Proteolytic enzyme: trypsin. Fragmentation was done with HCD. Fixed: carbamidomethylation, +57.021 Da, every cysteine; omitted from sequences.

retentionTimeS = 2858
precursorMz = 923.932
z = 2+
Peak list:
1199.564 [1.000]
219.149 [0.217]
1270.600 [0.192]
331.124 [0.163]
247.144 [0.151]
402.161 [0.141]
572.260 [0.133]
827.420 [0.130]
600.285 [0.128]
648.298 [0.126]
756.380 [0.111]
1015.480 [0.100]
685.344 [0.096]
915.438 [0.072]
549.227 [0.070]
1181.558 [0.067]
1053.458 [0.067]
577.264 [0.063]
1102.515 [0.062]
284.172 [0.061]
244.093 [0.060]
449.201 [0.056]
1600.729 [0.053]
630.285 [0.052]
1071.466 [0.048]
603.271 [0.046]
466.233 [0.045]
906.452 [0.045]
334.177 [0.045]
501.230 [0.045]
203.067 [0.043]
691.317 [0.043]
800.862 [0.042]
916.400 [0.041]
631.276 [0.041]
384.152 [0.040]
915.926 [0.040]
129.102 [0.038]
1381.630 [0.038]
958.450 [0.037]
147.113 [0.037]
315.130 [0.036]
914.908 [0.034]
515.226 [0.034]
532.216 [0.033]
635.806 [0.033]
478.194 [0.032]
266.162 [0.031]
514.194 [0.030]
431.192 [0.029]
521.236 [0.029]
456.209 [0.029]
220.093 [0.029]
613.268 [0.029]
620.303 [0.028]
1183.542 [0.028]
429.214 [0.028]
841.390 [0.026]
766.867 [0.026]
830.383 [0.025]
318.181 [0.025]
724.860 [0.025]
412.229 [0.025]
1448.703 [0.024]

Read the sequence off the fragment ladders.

For precursor m/z 923.932 and charge 2+: neutral mass 1845.849 Da.

y ladder as read from the C-terminus, with water plus a proton (19.018) as the base:
y1 147.113: +128.095 = K
y2 284.172: +137.059 = H
y3 412.229: +128.057 = Q
y4 572.260: +160.031 = C(+57.02)
y5 685.344: +113.084 = L/I
y6 756.380: +71.036 = A
y7 827.420: +71.040 = A
y8 958.450: +131.030 = M
y9 1015.480: +57.030 = G
y10 1102.515: +87.035 = S
y11 1199.564: +97.049 = P
y12 1270.600: +71.036 = A
y(n) 1600.729: +330.129 = residues left unassigned
From the end of the y ladder to the whole peptide (MH+): 246.13 = tentatively F + V, order unknown

b ions read from the N-terminal end; the starting point is a proton (1.007):
b2 247.144: +246.137 = tentatively F + V, order unknown
b3 334.177: +87.033 = S
b4 449.201: +115.024 = D
b5 577.264: +128.063 = Q
b6 648.298: +71.034 = A

So far the sequence reads <246.137>SDQAPSGMAALCQHK, with masses in place of the unread parts. L stands for leucine or isoleucine, which have the same mass.

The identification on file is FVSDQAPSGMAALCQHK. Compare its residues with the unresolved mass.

246.137 Da is FV, whose residues add up to 246.137.
Peptide mass: 1845.850 Da (calculated).

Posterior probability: 99%
What each peak is: [(1199.564, "y11"), (219.149, "a2"), (1270.600, "y12"), (331.124, "internal SDQ"), (247.144, "b2"), (402.161, "internal SDQA"), (572.260, "y4"), (827.420, "y7"), (600.285, "y11 2+"), (648.298, "b6"), (756.380, "y6"), (1015.480, "y9"), (685.344, "y5"), (1181.558, "y11-H2O"), (577.264, "b5"), (1102.515, "y10"), (284.172, "y2"), (244.093, "internal DQ"), (449.201, "b4"), (1600.729, "y15"), (630.285, "b6-H2O"), (334.177, "b3"), (203.067, "internal SD"), (691.317, "y13-NH3 2+"), (800.862, "y15 2+"), (631.276, "b6-NH3"), (129.102, "y1-H2O"), (1381.630, "y13-NH3"), (958.450, "y8"), (147.113, "y1"), (315.130, "internal DQA"), (515.226, "internal PSGMAA"), (635.806, "y12 2+"), (266.162, "y2-H2O"), (431.192, "b4-H2O"), (620.303, "a6"), (841.390, "y16-H2O 2+"), (412.229, "y3")]